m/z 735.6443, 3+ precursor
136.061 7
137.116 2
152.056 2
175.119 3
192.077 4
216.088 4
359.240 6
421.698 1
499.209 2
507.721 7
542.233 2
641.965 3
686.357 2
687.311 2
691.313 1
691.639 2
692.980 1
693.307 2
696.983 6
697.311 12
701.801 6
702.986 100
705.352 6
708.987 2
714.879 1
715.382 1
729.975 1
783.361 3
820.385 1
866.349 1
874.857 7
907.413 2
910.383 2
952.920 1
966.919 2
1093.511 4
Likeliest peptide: NSS[Phospho]RDSGRGDSVSDSGSDALR
Match confidence: possible
Runners-up: NS[Phospho]SRDSGRGDSVSDSGSDALR [possible]
Localization is not certain.
Taxon: Homo sapiens
Observed mass: 2203.911 Da
Peaks accounted for (first sequence):
136.061 7 ?
137.116 2 ?
152.056 2 ?
175.119 3 y1
192.077 4 ?
216.088 4 ?
359.240 6 y3
421.698 1 b8-H3PO4++
499.209 2 ?
507.721 7 b10-H3PO4++
542.233 2 b5-H3PO4
641.965 3 ?
686.357 2 ?
687.311 2 ?
691.313 1 ?
691.639 2 ?
692.980 1 ?
693.307 2 ?
696.983 6 ?
697.311 12 ?
701.801 6 b14-H3PO4++
702.986 100 precursor-H3PO4+++
705.352 6 y7
708.987 2 ?
714.879 1 ?
715.382 1 ?
729.975 1 precursor-NH3+++
783.361 3 y16++
820.385 1 y8
866.349 1 ?
874.857 7 b18-H3PO4++
907.413 2 y9
910.383 2 b19-H3PO4++
952.920 1 ?
966.919 2 b20-H3PO4++
1093.511 4 y11

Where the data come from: organism=Homo sapiens. Which instrument? Orbitrap Fusion.